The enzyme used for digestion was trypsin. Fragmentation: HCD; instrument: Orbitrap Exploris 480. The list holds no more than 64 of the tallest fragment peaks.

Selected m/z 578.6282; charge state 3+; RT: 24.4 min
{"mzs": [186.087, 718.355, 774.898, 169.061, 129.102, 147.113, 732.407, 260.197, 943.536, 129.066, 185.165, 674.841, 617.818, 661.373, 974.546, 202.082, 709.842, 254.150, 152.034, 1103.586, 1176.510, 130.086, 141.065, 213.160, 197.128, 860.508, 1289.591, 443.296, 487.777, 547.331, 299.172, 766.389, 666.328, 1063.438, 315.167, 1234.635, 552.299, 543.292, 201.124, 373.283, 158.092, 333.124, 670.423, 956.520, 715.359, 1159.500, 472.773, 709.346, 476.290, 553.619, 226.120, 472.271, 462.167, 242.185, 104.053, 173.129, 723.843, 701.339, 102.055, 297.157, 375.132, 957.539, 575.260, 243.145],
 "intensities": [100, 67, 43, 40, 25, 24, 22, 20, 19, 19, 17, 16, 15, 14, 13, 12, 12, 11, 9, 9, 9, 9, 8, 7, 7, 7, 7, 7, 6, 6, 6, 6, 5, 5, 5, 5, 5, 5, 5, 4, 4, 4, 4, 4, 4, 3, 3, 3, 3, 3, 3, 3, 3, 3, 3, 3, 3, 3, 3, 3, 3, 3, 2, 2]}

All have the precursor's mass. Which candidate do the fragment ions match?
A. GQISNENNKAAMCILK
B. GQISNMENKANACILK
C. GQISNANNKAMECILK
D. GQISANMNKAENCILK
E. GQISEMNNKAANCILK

GQISNMENKANACILK (B). Matches among the b and y ions: 11 for A, 19 for B, 11 for C, 9 for D and 14 for E.

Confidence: secure, 99%
Explained peaks: 186.087 is b2 | 718.355 is y13++ | 774.898 is y14++ | 169.061 is b2-NH3 | 129.102 is y1-H2O | 147.113 is y1 | 732.407 is y7 | 260.197 is y2 | 674.841 is y12++ | 617.818 is y11++ | 661.373 is y6 | 974.546 is y9 | 202.082 is int SN | 709.842 is y13-NH3++ | 1103.586 is y10 | 130.086 is y1-NH3 | 860.508 is y8 | 487.777 is y9++ | 547.331 is y5 | 299.172 is b3 | 766.389 is y14-NH3++ | 666.328 is y12-NH3++ | 315.167 is int ISN | 1234.635 is y11 | 552.299 is y10++ | 543.292 is y10-H2O++ | 201.124 is int IS | 373.283 is y3 | 158.092 is a2 | 333.124 is int SNM | 709.346 is y13-H2O++ | 476.290 is y4 | 462.167 is int SNME | 242.185 is y2-H2O | 104.053 is imm. M | 173.129 is int IS-CO | 102.055 is imm. E | 297.157 is int ISN-H2O | 375.132 is int NME | 243.145 is int NK